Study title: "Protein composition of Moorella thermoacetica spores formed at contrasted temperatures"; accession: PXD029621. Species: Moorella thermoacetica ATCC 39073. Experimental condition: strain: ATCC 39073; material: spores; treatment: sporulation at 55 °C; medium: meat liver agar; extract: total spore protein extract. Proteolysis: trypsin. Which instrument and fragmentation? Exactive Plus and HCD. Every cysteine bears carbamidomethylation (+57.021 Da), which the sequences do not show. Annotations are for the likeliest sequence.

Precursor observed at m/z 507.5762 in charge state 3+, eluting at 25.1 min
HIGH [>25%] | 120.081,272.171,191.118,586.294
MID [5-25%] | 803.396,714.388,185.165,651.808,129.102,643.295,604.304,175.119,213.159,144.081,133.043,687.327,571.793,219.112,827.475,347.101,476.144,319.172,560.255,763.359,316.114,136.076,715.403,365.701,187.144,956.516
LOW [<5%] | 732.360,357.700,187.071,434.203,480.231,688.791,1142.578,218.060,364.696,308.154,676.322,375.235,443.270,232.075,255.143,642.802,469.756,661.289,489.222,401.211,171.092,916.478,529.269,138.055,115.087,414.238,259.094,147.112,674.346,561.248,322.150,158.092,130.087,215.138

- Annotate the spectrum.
  175.119  y1
272.171  y2
401.211  y3
529.269  y4
586.294  y5
714.388  y6
357.700  y6++
827.475  y7
414.238  y7++
956.516  y8
1142.578  y10
571.793  y10++
651.808  y11++
687.327  y12++
219.112  b2
158.092  y1-NH3
255.143  y2-NH3
469.756  y8-H2O++
642.802  y11-H2O++
643.295  y11-NH3++
191.118  a2
187.071  int. GE
218.060  int. CG
232.075  int. AC
259.094  int. EE
316.114  int. GEE
347.101  int. CGE
476.144  int. CGEE
120.081  imm F
133.043  imm C(cam)

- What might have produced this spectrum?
  FACGEEIKGQEPR
Match probability: 99%

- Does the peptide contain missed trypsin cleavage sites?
  1 missed: after K8.

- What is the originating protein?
  Methylenetetrahydrofolate reductase (Moth_1191, Q2RJ84), residues 143 to 155 (shared; other genes: 1).

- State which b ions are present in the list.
  b2.

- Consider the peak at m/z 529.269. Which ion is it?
  Ion y4 is the peak at m/z 529.269: the last 4 residues (QEPR), charge 1+.